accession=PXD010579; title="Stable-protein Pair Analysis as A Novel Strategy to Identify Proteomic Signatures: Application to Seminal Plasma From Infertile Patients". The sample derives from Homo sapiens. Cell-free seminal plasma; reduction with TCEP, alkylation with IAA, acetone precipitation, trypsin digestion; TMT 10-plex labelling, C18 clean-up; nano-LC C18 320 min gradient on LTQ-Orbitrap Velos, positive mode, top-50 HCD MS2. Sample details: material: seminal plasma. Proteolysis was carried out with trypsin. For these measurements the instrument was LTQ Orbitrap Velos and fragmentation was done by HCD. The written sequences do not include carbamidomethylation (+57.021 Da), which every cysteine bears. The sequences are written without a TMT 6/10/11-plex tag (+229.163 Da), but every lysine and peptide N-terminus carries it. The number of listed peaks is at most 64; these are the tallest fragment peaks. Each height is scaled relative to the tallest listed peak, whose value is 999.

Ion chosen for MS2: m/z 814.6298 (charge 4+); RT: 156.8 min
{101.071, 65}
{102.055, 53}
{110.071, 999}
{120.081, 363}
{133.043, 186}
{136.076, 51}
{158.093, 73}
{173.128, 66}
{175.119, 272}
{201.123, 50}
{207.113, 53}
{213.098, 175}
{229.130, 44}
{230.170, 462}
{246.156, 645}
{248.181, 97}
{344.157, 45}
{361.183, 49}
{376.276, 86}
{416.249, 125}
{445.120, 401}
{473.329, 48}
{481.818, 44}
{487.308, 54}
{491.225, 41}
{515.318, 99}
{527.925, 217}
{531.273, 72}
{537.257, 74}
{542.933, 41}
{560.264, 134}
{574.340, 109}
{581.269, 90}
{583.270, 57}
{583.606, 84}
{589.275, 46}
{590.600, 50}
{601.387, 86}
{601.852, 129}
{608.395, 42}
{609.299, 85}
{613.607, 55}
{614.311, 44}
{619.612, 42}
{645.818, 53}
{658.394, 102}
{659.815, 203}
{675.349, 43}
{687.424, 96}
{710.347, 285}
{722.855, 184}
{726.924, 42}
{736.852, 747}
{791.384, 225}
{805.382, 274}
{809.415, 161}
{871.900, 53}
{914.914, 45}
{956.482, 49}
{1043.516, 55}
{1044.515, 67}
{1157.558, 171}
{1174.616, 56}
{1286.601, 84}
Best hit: WVCTERPCPGHCSLEGGSFVTTFDAR (0.99)
Mods: only the fixed ones
Formula: C137[13C]4H212N39[15N]O43S3
Calculated monoisotopic mass: 3254.4899 Da
Matched intensity: 66%
Cleavages seen: 19 of 25
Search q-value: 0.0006
Protein match: Mucin-6 (MUC6, Q6W4X9)
Measured neutral mass: 3254.490 Da
Stretches of unproven order: T4-R6, P7-C8, P9-G10, T22-F23
Marked peaks:
102.055,immonium E
110.071,immonium H
120.081,immonium F
133.043,immonium C(cam)
158.093,y1-NH3
173.128,internal-SL-CO
175.119,y1
201.123,internal-SL
229.130,y2-NH3
230.170,tag ion
246.156,y2
344.157,y3-NH3
361.183,y3
416.249,b1
491.225,y4-NH3
515.318,b2
531.273,b6 2+
537.257,b11 3+
590.600,b12 3+
609.299,y5
619.612,b13 3+
659.815,b8 2+
675.349,b3
710.347,y6
736.852,b10 2+
805.382,b11 2+
809.415,y7
956.482,y8
1043.516,y9
1044.515,b6-NH3
1157.558,y11
1286.601,y12